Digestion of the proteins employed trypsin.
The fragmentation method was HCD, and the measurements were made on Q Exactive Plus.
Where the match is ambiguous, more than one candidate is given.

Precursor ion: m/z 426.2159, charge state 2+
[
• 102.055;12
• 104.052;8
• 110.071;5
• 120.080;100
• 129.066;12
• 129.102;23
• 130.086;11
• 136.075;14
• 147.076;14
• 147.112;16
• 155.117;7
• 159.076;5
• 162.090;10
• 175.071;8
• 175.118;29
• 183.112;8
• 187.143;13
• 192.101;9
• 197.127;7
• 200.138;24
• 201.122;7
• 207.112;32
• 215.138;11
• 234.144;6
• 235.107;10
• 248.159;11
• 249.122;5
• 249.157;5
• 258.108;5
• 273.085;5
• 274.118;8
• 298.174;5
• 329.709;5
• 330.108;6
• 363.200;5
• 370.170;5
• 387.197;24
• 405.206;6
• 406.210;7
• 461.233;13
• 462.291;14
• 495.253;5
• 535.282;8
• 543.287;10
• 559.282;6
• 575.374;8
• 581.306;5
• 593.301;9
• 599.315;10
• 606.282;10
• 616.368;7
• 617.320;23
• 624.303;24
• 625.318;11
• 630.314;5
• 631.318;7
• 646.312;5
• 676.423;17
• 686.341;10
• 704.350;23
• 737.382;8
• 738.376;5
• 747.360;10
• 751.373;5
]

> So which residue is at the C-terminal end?
K = lysine.

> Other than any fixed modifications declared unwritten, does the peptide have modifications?
Nope.

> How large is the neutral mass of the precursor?
Result 850.417 Da; calc: (m/z − 1.00728) × 2.

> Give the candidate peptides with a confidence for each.
  NLENFSK: 98%

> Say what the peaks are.
102.06: E immonium; 120.08: F immonium; 129.10: y1-H2O; 130.09: y1-NH3; 147.11: y1; 200.14: a2; 234.14: y2; 363.20: y3-H2O; 495.25: y4; 606.28: y5-H2O; 624.30: y5; 737.38: y6

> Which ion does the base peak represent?
The peak at m/z 120.080 comes from F immonium, that is, the immonium ion of phenylalanine.

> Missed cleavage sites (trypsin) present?
Missed sites: 0.

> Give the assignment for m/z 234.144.
You are looking at y2 at m/z 234.144, which corresponds to the last 2 residues (SK), charge 1+.